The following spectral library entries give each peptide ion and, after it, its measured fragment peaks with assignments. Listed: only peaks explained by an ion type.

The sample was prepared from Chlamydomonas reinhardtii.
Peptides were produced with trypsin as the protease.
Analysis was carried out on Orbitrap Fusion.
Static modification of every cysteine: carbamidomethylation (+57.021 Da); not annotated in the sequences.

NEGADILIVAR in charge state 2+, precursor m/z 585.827
86.097 → 1000 [imm L/I]
927.565 → 830 [y9+]
571.389 → 542 [y5+]
216.097 → 468 [a2+]
799.497 → 391 [y7+]
244.091 → 245 [b2+]
175.118 → 179 [y1+]
226.082 → 147 [b2-H2O+]
458.307 → 136 [y4+]
301.115 → 134 [b3+]
88.040 → 120 [imm D]
Reliability: 99%

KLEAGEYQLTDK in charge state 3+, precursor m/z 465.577
136.076 → 1000 [imm Y]
628.329 → 331 [b6+]
363.187 → 307 [y3+]
587.303 → 269 [y5-NH3+]
476.270 → 235 [y4+]
129.102 → 231 [y1-H2O+]
147.113 → 223 [y1+]
262.139 → 223 [y2+]
102.055 → 167 [imm E]
130.086 → 83 [y1-NH3+]
101.072 → 77 [imm Q]
499.288 → 59 [b5+]
387.149 → 52 [int. EAGE]
458.258 → 48 [y4-H2O+]
Reliability: 99%

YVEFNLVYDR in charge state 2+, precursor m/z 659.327
235.144 → 1000 [a2+]
136.075 → 825 [imm Y]
1055.513 → 662 [y8+]
175.119 → 410 [y1+]
926.471 → 374 [y7+]
263.138 → 249 [b2+]
779.402 → 212 [y6+]
665.355 → 185 [y5+]
552.277 → 182 [y4+]
453.208 → 103 [y3+]
1154.575 → 99 [y9+]
229.118 → 58 [int. VE]
Reliability: 99%